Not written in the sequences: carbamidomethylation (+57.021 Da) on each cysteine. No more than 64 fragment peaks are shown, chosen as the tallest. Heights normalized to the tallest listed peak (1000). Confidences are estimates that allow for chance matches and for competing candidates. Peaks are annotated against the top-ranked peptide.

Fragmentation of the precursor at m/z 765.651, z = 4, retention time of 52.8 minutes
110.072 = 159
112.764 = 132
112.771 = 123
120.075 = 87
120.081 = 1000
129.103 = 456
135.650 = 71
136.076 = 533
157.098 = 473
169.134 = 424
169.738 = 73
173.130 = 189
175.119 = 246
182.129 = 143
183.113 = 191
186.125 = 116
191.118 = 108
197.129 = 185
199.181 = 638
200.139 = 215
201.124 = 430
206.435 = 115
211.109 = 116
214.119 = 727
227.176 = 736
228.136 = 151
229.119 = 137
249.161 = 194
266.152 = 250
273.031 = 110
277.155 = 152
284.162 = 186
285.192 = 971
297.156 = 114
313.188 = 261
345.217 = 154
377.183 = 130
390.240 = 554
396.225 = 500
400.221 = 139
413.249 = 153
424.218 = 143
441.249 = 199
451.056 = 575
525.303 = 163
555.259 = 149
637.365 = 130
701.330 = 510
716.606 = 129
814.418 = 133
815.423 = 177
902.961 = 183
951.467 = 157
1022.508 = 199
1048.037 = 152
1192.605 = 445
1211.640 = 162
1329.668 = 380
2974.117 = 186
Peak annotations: 175.119 [y1 +R]; 701.330 [y5]; 814.418 [y6 +I]; 951.467 [y7 +H]; 1022.508 [y8 +A]; 1192.605 [y10 +GL]; 1329.668 [y11 +H]; 902.961 [y16++]; 157.098 [b2 +VG]; 214.119 [b3 +G]; 313.188 [b4 +V]; 441.249 [b5 +Q]; 637.365 [b7 +PV]; 424.218 [b5-NH3]; 129.103 [a2]; 186.125 [a3]; 285.192 [a4]; 413.249 [a5]; 169.134 [int PV-CO]; 173.130 [int SI-CO]; 183.113 [int SI-H2O]; 197.129 [int PV]; 200.139 [int VQ-CO]; 201.124 [int SI]; 228.136 [int VQ]; 266.152 [int PVS-H2O]; 284.162 [int PVS]; 377.183 [int AFAS]; 400.221 [int SIQA]; 525.303 [int PVSIQ]; 110.072 [immonium H]; 120.081 [immonium F]; 136.076 [immonium Y]; 815.423 [y6 isotope]
Rank 1: VGGVQPVSIQAFASSSTLHGLAHIFSYER at M+1
Match probability: 90%
Mods: none | Molecular formula: C138H212N38O41 | Calculated mass: 3057.5672 Da | Share of listed intensity explained: 65% | Protein match: Acid-sensing ion channel 1 (ASIC1, P78348) | Taxon: Homo sapiens | Residues whose order the peaks leave open: V1-G2, P6-V7, S8-A13, S14-L18, G20-L21, F25-E28

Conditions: Origin (species): Homo sapiens. Ions fragmented via HCD.